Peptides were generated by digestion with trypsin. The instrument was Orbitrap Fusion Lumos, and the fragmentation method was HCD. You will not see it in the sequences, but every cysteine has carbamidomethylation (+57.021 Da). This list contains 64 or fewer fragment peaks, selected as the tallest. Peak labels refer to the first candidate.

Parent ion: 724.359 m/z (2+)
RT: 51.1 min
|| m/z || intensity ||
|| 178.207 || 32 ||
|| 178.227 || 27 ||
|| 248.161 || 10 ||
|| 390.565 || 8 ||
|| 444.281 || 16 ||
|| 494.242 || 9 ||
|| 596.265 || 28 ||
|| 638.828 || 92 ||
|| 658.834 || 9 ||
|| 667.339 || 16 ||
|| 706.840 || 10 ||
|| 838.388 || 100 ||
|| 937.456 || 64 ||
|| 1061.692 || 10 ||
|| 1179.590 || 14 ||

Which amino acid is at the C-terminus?
That is arginine (R).

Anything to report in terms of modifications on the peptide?
Yes. Modification(s): a diglycine remnant of ubiquitin on K4.

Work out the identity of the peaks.
838.388,y6
638.828,y9++
937.456,y7
596.265,y4
667.339,y10++
1179.590,y8
494.242,b4-NH3

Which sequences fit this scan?
NGPK(gg)VLEFNCR, confident

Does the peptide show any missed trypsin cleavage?
No missed cleavages.

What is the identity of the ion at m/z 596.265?
Peak at m/z 596.265, assigned y4: the last 4 residues (FNCR), charge 1+.

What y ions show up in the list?
y4, y6, y7, y8, y9 and y10.

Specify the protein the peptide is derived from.
Trifunctional purine biosynthetic protein adenosine-3 (GART, P22102), residues 282 to 292.